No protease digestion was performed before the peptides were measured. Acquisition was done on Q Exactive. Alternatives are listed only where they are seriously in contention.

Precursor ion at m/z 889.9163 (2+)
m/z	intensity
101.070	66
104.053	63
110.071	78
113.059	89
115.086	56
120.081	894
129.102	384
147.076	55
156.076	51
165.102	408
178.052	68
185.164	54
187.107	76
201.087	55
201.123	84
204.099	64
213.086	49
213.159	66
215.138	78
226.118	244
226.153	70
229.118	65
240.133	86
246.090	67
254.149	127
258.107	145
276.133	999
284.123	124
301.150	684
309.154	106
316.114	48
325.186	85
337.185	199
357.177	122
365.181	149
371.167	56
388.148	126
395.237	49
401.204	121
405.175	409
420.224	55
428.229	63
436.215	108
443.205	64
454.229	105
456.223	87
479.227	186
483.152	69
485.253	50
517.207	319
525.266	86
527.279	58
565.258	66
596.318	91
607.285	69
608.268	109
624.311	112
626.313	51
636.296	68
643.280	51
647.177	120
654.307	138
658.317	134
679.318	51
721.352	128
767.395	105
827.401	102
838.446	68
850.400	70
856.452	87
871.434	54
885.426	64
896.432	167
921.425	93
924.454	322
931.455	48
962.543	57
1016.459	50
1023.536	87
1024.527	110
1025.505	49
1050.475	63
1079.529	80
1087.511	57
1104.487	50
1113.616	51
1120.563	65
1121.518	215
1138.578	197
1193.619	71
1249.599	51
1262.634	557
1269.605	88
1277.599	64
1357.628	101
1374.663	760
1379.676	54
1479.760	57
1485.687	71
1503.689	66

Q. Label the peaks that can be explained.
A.
y4 479.227
y5 608.268
y6 721.352
y7 850.400
y8 921.425
y9 1050.475
y10 1121.518
y12 1277.599
y13 1374.663
y14 1503.689
b2 276.133
b3 405.175
b6 658.317
y10-NH3 1104.487
y13-NH3 1357.628
y13-NH3++ 679.318
y14-H2O 1485.687
b3-NH3 388.148
internal PGV 254.149
internal EPG 284.123
internal PGVA 325.186
internal GVAE 357.177
internal PGVAE 454.229
internal PGVAEA 525.266
immonium Q 101.070
immonium M 104.053
immonium F 120.081

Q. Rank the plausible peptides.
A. {"FQEPGVAEAELEKNMS": "99%"}

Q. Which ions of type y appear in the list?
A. y4, y5, y6, y7, y8, y9, y10, y12, y13 and y14.

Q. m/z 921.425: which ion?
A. Peak m/z 921.425 -> y8: the last 8 residues (AELEKNMS), charge 1+.

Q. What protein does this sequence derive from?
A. Bifunctional epoxide hydrolase 2 (Ephx2, P34914), residues 385 to 400.